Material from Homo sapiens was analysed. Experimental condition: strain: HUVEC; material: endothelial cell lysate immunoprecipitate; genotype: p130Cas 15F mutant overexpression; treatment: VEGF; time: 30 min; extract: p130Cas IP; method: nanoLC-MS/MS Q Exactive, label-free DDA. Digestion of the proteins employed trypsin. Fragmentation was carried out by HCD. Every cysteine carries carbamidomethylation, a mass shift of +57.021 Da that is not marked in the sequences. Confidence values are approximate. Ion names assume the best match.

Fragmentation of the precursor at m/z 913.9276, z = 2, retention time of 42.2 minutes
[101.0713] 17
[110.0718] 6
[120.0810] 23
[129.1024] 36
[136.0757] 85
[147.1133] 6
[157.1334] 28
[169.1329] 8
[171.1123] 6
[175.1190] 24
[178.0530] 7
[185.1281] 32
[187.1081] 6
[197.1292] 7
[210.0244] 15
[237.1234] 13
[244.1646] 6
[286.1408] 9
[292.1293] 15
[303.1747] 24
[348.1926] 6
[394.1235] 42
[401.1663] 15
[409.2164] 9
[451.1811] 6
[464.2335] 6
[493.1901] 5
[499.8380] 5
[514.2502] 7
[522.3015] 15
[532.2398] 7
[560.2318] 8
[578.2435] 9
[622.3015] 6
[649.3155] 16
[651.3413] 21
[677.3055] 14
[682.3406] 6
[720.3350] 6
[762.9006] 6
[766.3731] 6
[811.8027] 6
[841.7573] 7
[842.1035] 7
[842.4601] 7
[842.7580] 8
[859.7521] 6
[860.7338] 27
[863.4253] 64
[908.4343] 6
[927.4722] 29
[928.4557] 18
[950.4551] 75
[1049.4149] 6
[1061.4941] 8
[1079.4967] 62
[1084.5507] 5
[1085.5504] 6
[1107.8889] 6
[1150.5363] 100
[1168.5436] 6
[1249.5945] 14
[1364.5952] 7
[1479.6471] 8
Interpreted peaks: 120.0810 -> imm(F), 136.0757 -> imm(Y), 157.1334 -> a2+, 171.1123 -> internal-VA, 175.1190 -> y1+, 185.1281 -> b2+, 286.1408 -> internal-N(deam)VA, 348.1926 -> b3+, 394.1235 -> internal-YDN(deam), 401.1663 -> internal-DN(deam)VA, 409.2164 -> y3+, 493.1901 -> internal-YDN(deam)V, 522.3015 -> y4+, 560.2318 -> b5-H2O+, 578.2435 -> b5+, 649.3155 -> a6+, 651.3413 -> y5+, 677.3055 -> b6+, 766.3731 -> y6+, 863.4253 -> y7+, 950.4551 -> y8+, 1061.4941 -> b10+, 1079.4967 -> y9+, 1150.5363 -> y10+, 1249.5945 -> y11+, 1479.6471 -> y13+
Proposed peptide: ALYDN(deam)VAESPDELSFR
Match confidence: 0.99
Molecular formula: C80H119N19O30 | Mass error: +2.0 ppm | Share of listed intensity explained: 65% | Protein match: Breast cancer anti-estrogen resistance protein 1 (BCAR1, P56945) | Observed mass: 1825.841 Da | Order not shown by the fragments: A1-L2, D4-N5, S14-F15